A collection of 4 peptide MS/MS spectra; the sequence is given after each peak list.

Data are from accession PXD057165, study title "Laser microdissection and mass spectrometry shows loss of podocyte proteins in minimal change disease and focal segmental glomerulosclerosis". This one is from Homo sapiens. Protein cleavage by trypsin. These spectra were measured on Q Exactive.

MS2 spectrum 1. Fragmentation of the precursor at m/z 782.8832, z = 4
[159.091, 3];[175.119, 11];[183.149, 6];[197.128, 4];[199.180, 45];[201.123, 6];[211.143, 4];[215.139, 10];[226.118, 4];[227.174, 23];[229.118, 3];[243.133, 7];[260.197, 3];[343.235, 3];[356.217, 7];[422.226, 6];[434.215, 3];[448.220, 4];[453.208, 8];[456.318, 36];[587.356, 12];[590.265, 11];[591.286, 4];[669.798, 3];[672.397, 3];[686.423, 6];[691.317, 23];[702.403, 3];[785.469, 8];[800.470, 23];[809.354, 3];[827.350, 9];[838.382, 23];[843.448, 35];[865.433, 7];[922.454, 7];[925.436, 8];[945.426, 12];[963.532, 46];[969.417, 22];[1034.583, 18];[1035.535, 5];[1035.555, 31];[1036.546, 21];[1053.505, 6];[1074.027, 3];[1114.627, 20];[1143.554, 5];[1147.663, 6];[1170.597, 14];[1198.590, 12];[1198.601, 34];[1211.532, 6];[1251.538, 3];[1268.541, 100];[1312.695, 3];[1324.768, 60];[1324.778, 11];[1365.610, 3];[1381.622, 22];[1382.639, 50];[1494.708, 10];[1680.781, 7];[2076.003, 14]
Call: LLEMNLMHAPQVADAILGNQMFTHYDR, 0.99
Calculated mass: 3127.5042 Da
Bonds covered: 15 of 26
Protein's organism: Homo sapiens
Measured neutral mass: 3127.504 Da
Annotation: y1 175.119, y3 453.208, y4 590.265, y5 691.317, y6 838.382, y7 969.417, y9 1211.532, y10 1268.541, y11 1381.622, y12 1494.708, y14 1680.781, y18 2076.003, y19^2 1074.027, b2 227.174, b3 356.217, b9 1053.505, y10-NH3 1251.538, b16-H2O^2 865.433, a2 199.180, internal HAPQ 434.215

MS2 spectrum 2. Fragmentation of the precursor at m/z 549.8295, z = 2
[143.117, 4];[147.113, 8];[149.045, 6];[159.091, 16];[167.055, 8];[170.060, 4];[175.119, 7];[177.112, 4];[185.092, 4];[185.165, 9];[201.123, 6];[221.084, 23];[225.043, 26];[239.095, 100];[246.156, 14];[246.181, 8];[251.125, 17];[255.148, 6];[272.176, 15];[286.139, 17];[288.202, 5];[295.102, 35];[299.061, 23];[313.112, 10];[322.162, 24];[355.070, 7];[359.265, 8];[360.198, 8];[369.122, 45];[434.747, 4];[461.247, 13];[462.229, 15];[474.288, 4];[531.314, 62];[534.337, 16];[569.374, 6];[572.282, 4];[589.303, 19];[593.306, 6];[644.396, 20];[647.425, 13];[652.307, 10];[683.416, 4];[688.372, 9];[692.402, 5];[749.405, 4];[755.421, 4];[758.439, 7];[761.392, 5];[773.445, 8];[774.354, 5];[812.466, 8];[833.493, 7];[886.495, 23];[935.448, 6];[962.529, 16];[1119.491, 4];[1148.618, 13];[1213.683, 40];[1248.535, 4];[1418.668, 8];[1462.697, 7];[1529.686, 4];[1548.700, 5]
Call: VLQEDILLR, 0.90
Calculated mass: 1097.6445 Da
Bonds covered: 4 of 8
Protein's organism: Homo sapiens
Measured neutral mass: 1097.644 Da
Annotation: y1 175.119, y2 288.202, y6 758.439, y7 886.495, y7-H2O^2 434.747, a2 185.165

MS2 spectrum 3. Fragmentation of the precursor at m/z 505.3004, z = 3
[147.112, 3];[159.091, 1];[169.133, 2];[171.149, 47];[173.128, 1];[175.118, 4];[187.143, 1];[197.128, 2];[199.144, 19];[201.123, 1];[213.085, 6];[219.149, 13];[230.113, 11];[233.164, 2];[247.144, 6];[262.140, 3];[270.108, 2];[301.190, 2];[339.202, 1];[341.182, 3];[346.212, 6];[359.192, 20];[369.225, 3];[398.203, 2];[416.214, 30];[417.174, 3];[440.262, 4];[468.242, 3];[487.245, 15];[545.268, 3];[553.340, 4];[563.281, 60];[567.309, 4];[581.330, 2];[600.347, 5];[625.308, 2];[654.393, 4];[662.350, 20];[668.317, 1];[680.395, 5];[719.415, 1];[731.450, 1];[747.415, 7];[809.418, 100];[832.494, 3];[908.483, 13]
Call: RVASSVFITLAPPR, 0.90
Calculated mass: 1512.8776 Da
Bonds covered: 7 of 13
Protein's organism: Homo sapiens
Measured neutral mass: 1512.879 Da
Annotation: y1 175.118, y3 369.225, y4 440.262, y5 553.340, y6 654.393, b6 600.347, b7 747.415

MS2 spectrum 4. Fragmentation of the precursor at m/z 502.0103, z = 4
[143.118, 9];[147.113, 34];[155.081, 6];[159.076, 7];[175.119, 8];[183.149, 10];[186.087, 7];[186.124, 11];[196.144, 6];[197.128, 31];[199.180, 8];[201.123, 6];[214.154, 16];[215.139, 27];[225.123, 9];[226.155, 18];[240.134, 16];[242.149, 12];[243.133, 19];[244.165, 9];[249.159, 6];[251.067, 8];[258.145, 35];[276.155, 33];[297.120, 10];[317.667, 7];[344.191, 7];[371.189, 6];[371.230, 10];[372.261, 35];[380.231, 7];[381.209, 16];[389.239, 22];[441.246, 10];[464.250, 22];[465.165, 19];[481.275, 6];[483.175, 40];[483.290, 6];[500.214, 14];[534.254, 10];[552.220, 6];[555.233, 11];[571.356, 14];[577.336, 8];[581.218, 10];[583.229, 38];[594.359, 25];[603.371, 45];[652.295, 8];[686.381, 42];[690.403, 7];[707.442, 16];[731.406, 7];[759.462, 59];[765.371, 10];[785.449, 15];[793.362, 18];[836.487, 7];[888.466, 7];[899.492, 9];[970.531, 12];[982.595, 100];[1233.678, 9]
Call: GEC[+57.0215]HVPILEANVDAQPKK, 0.98
Calculated mass: 2004.0099 Da
Bonds covered: 9 of 17
Protein's organism: Homo sapiens
Measured neutral mass: 2004.012 Da
Annotation: y1 147.113, y3 372.261, y5 571.356, y6 686.381, y7 785.449, y8 899.492, y9 970.531, b5 583.229, b7 793.362, y4-NH3 483.290, y4-NH3^2 242.149, y8-H2O^2 441.246, a2 159.076, a5 555.233, a7 765.371